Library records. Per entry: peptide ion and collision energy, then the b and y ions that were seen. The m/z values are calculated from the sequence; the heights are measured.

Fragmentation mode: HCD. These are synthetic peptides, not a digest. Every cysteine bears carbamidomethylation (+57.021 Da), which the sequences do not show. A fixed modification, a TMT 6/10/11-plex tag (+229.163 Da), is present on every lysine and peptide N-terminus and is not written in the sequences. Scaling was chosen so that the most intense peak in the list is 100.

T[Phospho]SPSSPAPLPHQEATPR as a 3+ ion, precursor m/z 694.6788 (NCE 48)
701.358, 100 y6
272.172, 82 y2
175.119, 74 y1
444.257, 72 y4
411.184, 71 b1
573.299, 60 y5
935.469, 57 y8
498.216, 56 b2
419.712, 41 y7^2
838.417, 29 y7
769.333, 24 b5
937.423, 19 b7
373.219, 15 y3
1145.606, 14 y10
682.301, 11 b4
595.269, 7 b3
468.238, 6 y8^2
1048.553, 5 y9

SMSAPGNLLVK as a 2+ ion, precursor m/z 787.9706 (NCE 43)
535.275, 100 b3
376.276, 87 y1
606.312, 76 b4
317.202, 56 b1
874.429, 47 b7
448.243, 45 b2
475.344, 41 y2
969.629, 31 y7
588.428, 24 y3
987.513, 21 b8
1100.597, 13 b9
701.512, 11 y4
760.386, 10 b6
872.577, 6 y6
1040.667, 4 y8

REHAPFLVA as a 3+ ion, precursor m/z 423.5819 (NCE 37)
484.269, 100 b6^2
410.735, 62 b5^2
362.209, 34 b4^2
540.811, 14 b7^2
326.690, 12 b3^2
723.410, 8 b4
189.123, 7 y2
967.531, 5 b6
652.373, 3 b3
386.271, 2 b1
515.314, 2 b2
258.161, 1 b2^2

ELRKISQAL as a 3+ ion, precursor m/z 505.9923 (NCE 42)
359.213, 100 b1
132.102, 91 y1
579.382, 81 y8^2
593.390, 50 b6^2
522.840, 47 y7^2
472.297, 44 b2
203.139, 34 y2
314.703, 25 b3^2
657.419, 25 b7^2
628.398, 22 b3
493.332, 9 b4^2
549.874, 6 b5^2
888.572, 6 y6

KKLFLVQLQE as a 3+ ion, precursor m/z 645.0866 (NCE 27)
773.028, 100 b7^2
829.570, 74 b8^2
708.999, 48 b6^2
276.119, 41 y2
659.465, 26 b5^2
148.060, 17 y1
389.203, 17 y3
893.600, 15 b9^2
602.923, 13 b4^2
517.262, 7 y4
529.389, 4 b3^2
472.847, 2 b2^2

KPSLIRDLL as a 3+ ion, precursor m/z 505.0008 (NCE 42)
442.802, 100 b4^2
294.218, 73 b1^2
926.567, 69 y8
386.260, 41 b3^2
499.344, 35 b5^2
132.102, 19 y1
587.428, 15 b1
829.514, 12 y7
629.398, 10 y5
516.314, 9 y4
742.482, 7 y6
245.186, 6 y2
342.744, 3 b2^2
463.787, 2 y8^2
577.395, 2 b6^2
884.597, 2 b4
634.908, 1 b7^2

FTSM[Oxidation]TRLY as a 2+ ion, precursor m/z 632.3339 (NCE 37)
451.266, 100 y3
565.318, 90 b3
377.239, 68 b1
478.286, 61 b2
552.314, 40 y4
712.354, 36 b4
295.165, 31 y2
485.255, 29 b6^2
182.081, 28 y1
813.401, 11 b5
887.429, 10 y7

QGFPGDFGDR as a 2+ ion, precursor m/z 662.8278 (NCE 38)
494.236, 100 y4
175.119, 73 y1
562.319, 46 b3
831.420, 34 b6
358.229, 30 b1
415.250, 29 b2
763.337, 15 y7
967.427, 12 y9
1150.537, 6 b9
347.167, 5 y3
716.393, 4 b5
290.146, 2 y2
609.263, 2 y5
659.371, 2 b4
666.284, 2 y6
910.405, 2 y8
978.488, 2 b7
1035.510, 1 b8

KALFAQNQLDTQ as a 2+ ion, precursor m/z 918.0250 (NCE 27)
794.467, 100 b10^2
680.411, 64 b8^2
736.953, 46 b9^2
844.990, 40 b11^2
616.382, 14 b7^2
248.124, 13 y2
559.360, 9 b6^2
587.428, 9 b1
771.549, 9 b3
989.655, 9 b5
1117.713, 9 b6
147.076, 8 y1
1231.756, 5 b7
476.235, 4 y4
658.465, 4 b2
1359.815, 4 b8
604.294, 3 y5
363.151, 2 y3
718.337, 2 y6
846.395, 2 y7
1472.899, 2 b9
1587.926, 2 b10

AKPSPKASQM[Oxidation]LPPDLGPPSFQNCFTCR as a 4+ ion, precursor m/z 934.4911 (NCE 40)
791.998, 100 b9^2
1316.551, 92 y10
528.334, 73 b9^3
577.346, 70 b10^3
865.516, 61 b10^2
922.058, 43 b11^2
857.339, 41 y6
707.306, 40 y11^2
615.041, 34 b11^3
1219.498, 34 y9
658.465, 33 b2
985.398, 33 y7
175.119, 30 y1
1132.466, 25 y8
1413.604, 24 y11
1470.625, 24 y12
743.296, 23 y5
727.969, 20 b8^2
684.453, 16 b7^2
583.266, 15 y4
436.197, 14 y3
648.934, 14 b6^2
301.207, 13 b1
658.779, 13 y10^2
329.736, 12 b2^2
842.550, 12 b4
1076.624, 12 b14^2
718.085, 11 b14^3
335.150, 10 y2
1161.677, 7 b16^2
946.925, 6 y16^2
1583.709, 6 y13
485.648, 5 b8^3
1795.789, 5 y15
456.637, 3 b7^3

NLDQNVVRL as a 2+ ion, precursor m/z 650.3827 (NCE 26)
572.324, 100 b3
728.441, 90 y6
584.835, 43 b8^2
913.494, 17 b6
814.426, 16 b5
843.468, 12 y7
344.213, 11 b1
956.552, 10 y8
1012.562, 9 b7
700.383, 6 b4
288.203, 4 y2
387.271, 3 y3
600.383, 3 y5
486.340, 2 y4

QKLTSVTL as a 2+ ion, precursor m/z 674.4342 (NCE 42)
508.829, 100 b5^2
465.313, 65 b4^2
558.363, 32 b6^2
233.150, 17 y2
608.887, 10 b7^2
715.487, 6 b2
929.618, 6 b4
1016.650, 6 b5
132.102, 5 y1
828.571, 4 b3
990.640, 3 y7